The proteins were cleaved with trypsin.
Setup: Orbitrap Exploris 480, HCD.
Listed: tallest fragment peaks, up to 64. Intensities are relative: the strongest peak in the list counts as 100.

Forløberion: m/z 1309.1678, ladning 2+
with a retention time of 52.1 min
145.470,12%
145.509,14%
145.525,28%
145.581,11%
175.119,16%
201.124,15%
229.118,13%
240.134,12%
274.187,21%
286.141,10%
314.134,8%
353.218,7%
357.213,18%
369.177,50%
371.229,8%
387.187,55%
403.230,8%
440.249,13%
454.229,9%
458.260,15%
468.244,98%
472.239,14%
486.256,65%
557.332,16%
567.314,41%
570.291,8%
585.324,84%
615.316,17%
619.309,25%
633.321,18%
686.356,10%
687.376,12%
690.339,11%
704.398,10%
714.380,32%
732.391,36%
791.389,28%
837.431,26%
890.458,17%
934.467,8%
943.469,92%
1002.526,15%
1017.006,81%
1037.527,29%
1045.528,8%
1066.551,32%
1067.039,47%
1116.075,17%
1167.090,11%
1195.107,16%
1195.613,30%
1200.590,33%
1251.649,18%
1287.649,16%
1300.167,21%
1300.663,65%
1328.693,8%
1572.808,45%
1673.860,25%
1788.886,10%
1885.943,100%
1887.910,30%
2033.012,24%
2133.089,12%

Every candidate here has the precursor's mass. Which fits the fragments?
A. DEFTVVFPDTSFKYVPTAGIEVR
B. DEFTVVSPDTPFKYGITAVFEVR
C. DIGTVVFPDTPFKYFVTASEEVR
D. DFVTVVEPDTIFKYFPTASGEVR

C - DIGTVVFPDTPFKYFVTASEEVR. Matched b and y ion counts: 5 for A, 4 for B, 28 for C and 4 for D.

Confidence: very high
Fragment assignments: 1885.943 -> y16, 468.244 -> b5-18, 943.469 -> y16^2, 585.324 -> b6, 1017.006 -> y17^2, 486.256 -> b5, 1300.663 -> precursor-18^2+i, 387.187 -> b4, 369.177 -> b4-18, 1572.808 -> y13, 567.314 -> b6-18, 732.391 -> b7, 1200.590 -> y10, 714.380 -> b7-18, 1195.613 -> y21^2+i, 1037.527 -> y9, 791.389 -> y7, 837.431 -> y14^2, 1673.860 -> y14, 619.309 -> y5, 2033.012 -> y17, 1300.167 -> precursor-18^2, 274.187 -> y2, 357.213 -> internal GTVV, 1251.649 -> y22^2, 1116.075 -> y19^2, 890.458 -> y8, 1195.107 -> y21^2, 175.119 -> y1, 557.332 -> a6, 201.124 -> a2, 458.260 -> a5, 229.118 -> b2, 690.339 -> y6, 686.356 -> internal PDTPFK, 286.141 -> b3, 704.398 -> a7, 1788.886 -> y15, 1045.528 -> b10, 934.467 -> y16-18^2, 314.134 -> internal PDT, 371.229 -> internal IGTV, 403.230 -> y3, 1328.693 -> y11